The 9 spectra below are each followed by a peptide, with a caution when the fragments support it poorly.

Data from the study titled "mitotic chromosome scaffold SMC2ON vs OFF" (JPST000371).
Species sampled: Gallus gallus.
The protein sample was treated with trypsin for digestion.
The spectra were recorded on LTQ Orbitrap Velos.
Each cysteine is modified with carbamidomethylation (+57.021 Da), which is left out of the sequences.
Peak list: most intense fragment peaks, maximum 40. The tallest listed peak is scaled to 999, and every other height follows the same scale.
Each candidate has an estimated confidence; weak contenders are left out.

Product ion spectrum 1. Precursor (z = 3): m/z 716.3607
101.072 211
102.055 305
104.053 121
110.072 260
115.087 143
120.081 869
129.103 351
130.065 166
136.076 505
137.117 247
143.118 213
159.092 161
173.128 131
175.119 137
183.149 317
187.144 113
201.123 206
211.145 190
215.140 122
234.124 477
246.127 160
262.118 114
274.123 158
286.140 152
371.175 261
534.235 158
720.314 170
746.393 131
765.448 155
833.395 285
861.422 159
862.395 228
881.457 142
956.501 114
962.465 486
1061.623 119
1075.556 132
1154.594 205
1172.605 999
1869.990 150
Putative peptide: AAPCIYWLPLTDSQFTQK[+8.0142]
Probability correct: 0.90
Intensity explained: 63% | Bonds covered: 6 of 17 | Source protein: Apoptotic chromatin condensation inducer 1 (ACIN1, A0A8V0XM45) | Order not shown by the fragments: A1-W7, S13-K18
Ion assignments:
101.072 211 "imm Q"
102.055 305 "?"
104.053 121 "?"
110.072 260 "?"
115.087 143 "a2"
120.081 869 "imm F"
129.103 351 "?"
130.065 166 "?"
136.076 505 "imm Y"
137.117 247 "y1-H2O"
143.118 213 "?"
159.092 161 "imm W"
173.128 131 "?"
175.119 137 "?"
183.149 317 "internal LP-CO"
187.144 113 "internal LT-CO"
201.123 206 "?"
211.145 190 "internal LP"
215.140 122 "internal LT"
234.124 477 "?"
246.127 160 "internal CI-CO"
262.118 114 "?"
274.123 158 "internal CI"
286.140 152 "?"
371.175 261 "internal PCI"
534.235 158 "internal PCIY"
720.314 170 "internal PCIYW"
746.393 131 "y6"
765.448 155 "?"
833.395 285 "?"
861.422 159 "y7"
862.395 228 "b7"
881.457 142 "?"
956.501 114 "?"
962.465 486 "y8"
1061.623 119 "?"
1075.556 132 "y9"
1154.594 205 "y10-H2O"
1172.605 999 "y10"
1869.990 150 "?"

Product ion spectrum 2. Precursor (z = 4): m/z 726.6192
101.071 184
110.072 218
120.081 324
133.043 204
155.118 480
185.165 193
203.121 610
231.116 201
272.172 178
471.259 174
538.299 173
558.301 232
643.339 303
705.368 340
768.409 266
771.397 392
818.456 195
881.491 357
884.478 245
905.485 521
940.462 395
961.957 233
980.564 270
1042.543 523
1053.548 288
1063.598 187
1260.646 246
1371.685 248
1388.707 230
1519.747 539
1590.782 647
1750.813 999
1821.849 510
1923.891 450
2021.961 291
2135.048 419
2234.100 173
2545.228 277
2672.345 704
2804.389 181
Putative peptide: VMTLSHVLVTACAMQAFHSLFSAQPR at M+1
Probability correct: 0.99
Intensity explained: 74% | Bonds covered: 17 of 25 | Source protein: RRP12-like protein (RRP12, Q5ZKD5) | Order not shown by the fragments: V1-M2, T3-H6, A16-F17, S22-Q24, P25-R26
Ion assignments:
101.071 184 "imm Q"
110.072 218 "imm H"
120.081 324 "imm F"
133.043 204 "imm C(cam)"
155.118 480 "?"
185.165 193 "?"
203.121 610 "a2"
231.116 201 "b2"
272.172 178 "y2"
471.259 174 "?"
538.299 173 "?"
558.301 232 "y5"
643.339 303 "?"
705.368 340 "y6"
768.409 266 "b7"
771.397 392 "?"
818.456 195 "y7"
881.491 357 "b8"
884.478 245 "?"
905.485 521 "y8"
940.462 395 "?"
961.957 233 "y17(2+)"
980.564 270 "b9"
1042.543 523 "y9"
1053.548 288 "?"
1063.598 187 "b10-H2O"
1260.646 246 "y11"
1371.685 248 "y12-NH3"
1388.707 230 "y12"
1519.747 539 "y13"
1590.782 647 "y14"
1750.813 999 "y15"
1821.849 510 "y16"
1923.891 450 "?"
2021.961 291 "y18"
2135.048 419 "y19"
2234.100 173 "y20"
2545.228 277 "?"
2672.345 704 "y24"
2804.389 181 "?"

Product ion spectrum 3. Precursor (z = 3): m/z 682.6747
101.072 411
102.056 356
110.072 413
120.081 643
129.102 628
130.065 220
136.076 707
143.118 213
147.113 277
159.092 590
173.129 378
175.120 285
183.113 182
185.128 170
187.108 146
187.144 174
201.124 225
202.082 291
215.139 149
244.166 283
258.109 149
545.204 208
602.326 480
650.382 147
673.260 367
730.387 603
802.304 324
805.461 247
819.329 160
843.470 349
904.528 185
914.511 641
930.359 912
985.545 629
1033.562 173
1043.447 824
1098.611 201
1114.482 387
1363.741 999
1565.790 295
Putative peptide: M[+15.9949]ASEQQEQLAALQDQLAR
Probability correct: 0.90
Intensity explained: 47% | Bonds covered: 6 of 17 | Order not shown by the fragments: M1-L9, D14-A17
Ion assignments:
101.072 411 "imm Q"
102.056 356 "imm E"
110.072 413 "?"
120.081 643 "?"
129.102 628 "?"
130.065 220 "?"
136.076 707 "?"
143.118 213 "?"
147.113 277 "?"
159.092 590 "?"
173.129 378 "?"
175.120 285 "y1"
183.113 182 "?"
185.128 170 "internal LA"
187.108 146 "?"
187.144 174 "?"
201.124 225 "?"
202.082 291 "?"
215.139 149 "?"
244.166 283 "?"
258.109 149 "internal EQ"
545.204 208 "b5-H2O"
602.326 480 "y5"
650.382 147 "?"
673.260 367 "b6-H2O"
730.387 603 "y6"
802.304 324 "b7-H2O"
805.461 247 "?"
819.329 160 "?"
843.470 349 "y7"
904.528 185 "?"
914.511 641 "y8"
930.359 912 "b8-H2O"
985.545 629 "y9"
1033.562 173 "?"
1043.447 824 "b9-H2O"
1098.611 201 "?"
1114.482 387 "b10-H2O"
1363.741 999 "?"
1565.790 295 "?"

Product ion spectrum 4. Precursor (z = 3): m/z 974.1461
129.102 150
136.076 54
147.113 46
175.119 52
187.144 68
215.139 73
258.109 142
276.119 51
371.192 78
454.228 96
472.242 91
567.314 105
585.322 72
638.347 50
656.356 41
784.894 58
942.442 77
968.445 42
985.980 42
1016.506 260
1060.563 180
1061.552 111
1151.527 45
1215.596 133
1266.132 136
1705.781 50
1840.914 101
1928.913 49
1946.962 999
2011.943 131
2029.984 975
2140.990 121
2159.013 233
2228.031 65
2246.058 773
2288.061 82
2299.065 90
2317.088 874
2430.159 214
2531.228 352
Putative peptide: SSTITLASEPSYNPEDHTSVNKATEIK at M+1
Probability correct: 0.90
Intensity explained: 68% | Bonds covered: 10 of 26 | Order not shown by the fragments: S1-T3, T5-L6, P10-N13, P14-A23, E25-I26
Ion assignments:
129.102 150 "y1-H2O"
136.076 54 "imm Y"
147.113 46 "y1"
175.119 52 "?"
187.144 68 "internal TI-CO"
215.139 73 "internal TI"
258.109 142 "b3-H2O"
276.119 51 "b3"
371.192 78 "b4-H2O"
454.228 96 "?"
472.242 91 "b5-H2O"
567.314 105 "?"
585.322 72 "b6-H2O"
638.347 50 "?"
656.356 41 "b7-H2O"
784.894 58 "y14(2+)"
942.442 77 "?"
968.445 42 "?"
985.980 42 "?"
1016.506 260 "?"
1060.563 180 "?"
1061.552 111 "?"
1151.527 45 "?"
1215.596 133 "b23(2+)"
1266.132 136 "y23(2+)"
1705.781 50 "?"
1840.914 101 "?"
1928.913 49 "?"
1946.962 999 "?"
2011.943 131 "y18-H2O"
2029.984 975 "y18"
2140.990 121 "y19-H2O"
2159.013 233 "y19"
2228.031 65 "y20-H2O"
2246.058 773 "y20"
2288.061 82 "?"
2299.065 90 "y21-H2O"
2317.088 874 "y21"
2430.159 214 "b23"
2531.228 352 "b24"

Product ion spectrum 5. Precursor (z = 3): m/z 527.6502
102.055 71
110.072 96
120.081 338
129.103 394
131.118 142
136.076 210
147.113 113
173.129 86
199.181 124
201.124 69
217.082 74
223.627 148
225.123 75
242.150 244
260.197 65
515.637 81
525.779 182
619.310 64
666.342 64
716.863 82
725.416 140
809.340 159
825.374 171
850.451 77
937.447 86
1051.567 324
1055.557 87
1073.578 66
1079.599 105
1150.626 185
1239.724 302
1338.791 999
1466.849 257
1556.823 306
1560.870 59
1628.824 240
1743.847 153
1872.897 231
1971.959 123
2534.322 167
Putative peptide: LQVAYHREPLILK at M+1
Probability correct: 0.90
Intensity explained: 43% | Bonds covered: 5 of 12 | Source protein: Nucleolar protein 6 (NOL6, A0A8V0Y6V2) | Order not shown by the fragments: A4-I11
Ion assignments:
102.055 71 "imm E"
110.072 96 "imm H"
120.081 338 "?"
129.103 394 "y1-H2O"
131.118 142 "?"
136.076 210 "imm Y"
147.113 113 "y1"
173.129 86 "?"
199.181 124 "?"
201.124 69 "?"
217.082 74 "?"
223.627 148 "?"
225.123 75 "b2-NH3"
242.150 244 "b2"
260.197 65 "y2"
515.637 81 "?"
525.779 182 "?"
619.310 64 "?"
666.342 64 "?"
716.863 82 "?"
725.416 140 "y12-NH3(2+)"
809.340 159 "?"
825.374 171 "?"
850.451 77 "?"
937.447 86 "?"
1051.567 324 "?"
1055.557 87 "?"
1073.578 66 "?"
1079.599 105 "?"
1150.626 185 "?"
1239.724 302 "y10"
1338.791 999 "y11"
1466.849 257 "y12"
1556.823 306 "?"
1560.870 59 "?"
1628.824 240 "?"
1743.847 153 "?"
1872.897 231 "?"
1971.959 123 "?"
2534.322 167 "?"

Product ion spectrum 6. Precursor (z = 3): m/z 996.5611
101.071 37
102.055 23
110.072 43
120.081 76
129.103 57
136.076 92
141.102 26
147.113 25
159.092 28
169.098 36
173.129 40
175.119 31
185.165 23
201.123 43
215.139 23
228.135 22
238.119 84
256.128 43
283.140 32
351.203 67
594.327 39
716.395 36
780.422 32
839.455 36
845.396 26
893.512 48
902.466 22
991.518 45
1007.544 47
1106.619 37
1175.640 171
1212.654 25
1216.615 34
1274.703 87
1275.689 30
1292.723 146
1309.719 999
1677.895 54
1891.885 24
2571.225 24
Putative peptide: VPVSQTPAINVSVP[+15.9949]ASLPPATQVPMEVLK at M+2
Probability correct: 0.90
Intensity explained: 71% | Bonds covered: 9 of 28 | Order not shown by the fragments: V1-A8, S12-V13, P14-L17, P19-V23, P24-L28
Ion assignments:
101.071 37 "imm Q"
102.055 23 "imm E"
110.072 43 "?"
120.081 76 "?"
129.103 57 "y1-H2O"
136.076 92 "?"
141.102 26 "internal PA-CO"
147.113 25 "y1"
159.092 28 "?"
169.098 36 "internal PA"
173.129 40 "internal SL-CO"
175.119 31 "?"
185.165 23 "?"
201.123 43 "internal SL"
215.139 23 "?"
228.135 22 "internal IN"
238.119 84 "?"
256.128 43 "?"
283.140 32 "?"
351.203 67 "?"
594.327 39 "b6-H2O"
716.395 36 "y6"
780.422 32 "b8"
839.455 36 "?"
845.396 26 "?"
893.512 48 "b9"
902.466 22 "?"
991.518 45 "?"
1007.544 47 "b10"
1106.619 37 "b11"
1175.640 171 "b12-H2O"
1212.654 25 "y11"
1216.615 34 "?"
1274.703 87 "b13-H2O"
1275.689 30 "b13-NH3"
1292.723 146 "b13"
1309.719 999 "y12"
1677.895 54 "?"
1891.885 24 "?"
2571.225 24 "?"

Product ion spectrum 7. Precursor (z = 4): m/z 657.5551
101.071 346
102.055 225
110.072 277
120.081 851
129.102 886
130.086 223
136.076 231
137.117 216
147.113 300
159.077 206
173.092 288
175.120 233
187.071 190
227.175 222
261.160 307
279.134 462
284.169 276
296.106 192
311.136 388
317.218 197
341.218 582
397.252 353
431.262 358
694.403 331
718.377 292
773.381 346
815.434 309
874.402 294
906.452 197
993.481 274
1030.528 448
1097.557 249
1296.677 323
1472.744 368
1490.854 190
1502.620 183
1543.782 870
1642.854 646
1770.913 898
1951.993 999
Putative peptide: SKNEDKGEEEAESSISSTSNEQLK at M+1
Probability correct: 0.60
Ion assignments:
101.071 346 "imm Q"
102.055 225 "imm E"
110.072 277 "?"
120.081 851 "?"
129.102 886 "y1-H2O"
130.086 223 "y1-NH3"
136.076 231 "?"
137.117 216 "?"
147.113 300 "y1"
159.077 206 "?"
173.092 288 "?"
175.120 233 "?"
187.071 190 "?"
227.175 222 "?"
261.160 307 "?"
279.134 462 "?"
284.169 276 "?"
296.106 192 "?"
311.136 388 "?"
317.218 197 "?"
341.218 582 "?"
397.252 353 "?"
431.262 358 "?"
694.403 331 "?"
718.377 292 "y6"
773.381 346 "?"
815.434 309 "?"
874.402 294 "?"
906.452 197 "y8"
993.481 274 "y9"
1030.528 448 "?"
1097.557 249 "?"
1296.677 323 "?"
1472.744 368 "?"
1490.854 190 "?"
1502.620 183 "b14-H2O"
1543.782 870 "?"
1642.854 646 "?"
1770.913 898 "?"
1951.993 999 "?"

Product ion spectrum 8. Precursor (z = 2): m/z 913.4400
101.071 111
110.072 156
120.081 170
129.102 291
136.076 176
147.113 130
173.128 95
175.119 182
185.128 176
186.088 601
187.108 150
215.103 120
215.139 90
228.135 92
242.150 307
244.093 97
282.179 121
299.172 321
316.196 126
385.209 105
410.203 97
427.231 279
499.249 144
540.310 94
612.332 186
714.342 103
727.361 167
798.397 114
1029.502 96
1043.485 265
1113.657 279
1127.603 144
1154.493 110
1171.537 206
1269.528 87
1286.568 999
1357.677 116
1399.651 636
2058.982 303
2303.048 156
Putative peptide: ANLQIDQMNADLNAER[+10.0083]
Probability correct: 0.99
Intensity explained: 62% | Bonds covered: 12 of 15 | Source protein: Myosin-9 (MYH9, P14105) | Order not shown by the fragments: A1-N2, M8-N9, A14-E15
Ion assignments:
101.071 111 "imm Q"
110.072 156 "?"
120.081 170 "?"
129.102 291 "?"
136.076 176 "?"
147.113 130 "?"
173.128 95 "?"
175.119 182 "?"
185.128 176 "y1"
186.088 601 "b2"
187.108 150 "?"
215.103 120 "?"
215.139 90 "?"
228.135 92 "internal NL"
242.150 307 "internal LQ"
244.093 97 "internal DQ"
282.179 121 "?"
299.172 321 "b3"
316.196 126 "?"
385.209 105 "y3"
410.203 97 "b4-NH3"
427.231 279 "b4"
499.249 144 "y4"
540.310 94 "b5"
612.332 186 "y5"
714.342 103 "?"
727.361 167 "y6"
798.397 114 "y7"
1029.502 96 "?"
1043.485 265 "y9"
1113.657 279 "?"
1127.603 144 "?"
1154.493 110 "?"
1171.537 206 "y10"
1269.528 87 "y11-NH3"
1286.568 999 "y11"
1357.677 116 "?"
1399.651 636 "y12"
2058.982 303 "?"
2303.048 156 "?"

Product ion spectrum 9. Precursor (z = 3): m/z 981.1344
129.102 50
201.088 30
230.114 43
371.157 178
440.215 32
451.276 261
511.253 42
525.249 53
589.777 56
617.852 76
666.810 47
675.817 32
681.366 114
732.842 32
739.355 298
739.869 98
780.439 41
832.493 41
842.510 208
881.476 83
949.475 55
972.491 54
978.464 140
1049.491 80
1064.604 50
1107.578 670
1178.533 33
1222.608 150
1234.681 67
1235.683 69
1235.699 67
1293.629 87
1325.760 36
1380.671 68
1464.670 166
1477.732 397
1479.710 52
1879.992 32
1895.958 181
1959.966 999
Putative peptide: TQK[+8.0142]DEEPAAAEATNPSADPETVTEPQAK[+8.0142]
Probability correct: 0.99
Intensity explained: 59% | Bonds covered: 14 of 27 | Source protein: NOP2 nucleolar protein (NOP2, A0A8V0ZNS4) | Order not shown by the fragments: T1-Q2, K3-A9, A12-T13, P19-E20, T23-E24, P25-K28
Ion assignments:
129.102 50 "?"
201.088 30 "internal AE"
230.114 43 "b2"
371.157 178 "internal PSAD"
440.215 32 "internal PAAAE"
451.276 261 "y4"
511.253 42 "internal PAAAEA"
525.249 53 "b10(2+)"
589.777 56 "b11(2+)"
617.852 76 "?"
666.810 47 "b13-H2O(2+)"
675.817 32 "b13(2+)"
681.366 114 "y6"
732.842 32 "b14(2+)"
739.355 298 "y14(2+)"
739.869 98 "?"
780.439 41 "y7"
832.493 41 "?"
842.510 208 "?"
881.476 83 "y8"
949.475 55 "?"
972.491 54 "?"
978.464 140 "b9"
1049.491 80 "b10"
1064.604 50 "?"
1107.578 670 "y10"
1178.533 33 "b11"
1222.608 150 "y11"
1234.681 67 "?"
1235.683 69 "?"
1235.699 67 "?"
1293.629 87 "y12"
1325.760 36 "?"
1380.671 68 "y13"
1464.670 166 "b14"
1477.732 397 "y14"
1479.710 52 "?"
1879.992 32 "?"
1895.958 181 "?"
1959.966 999 "?"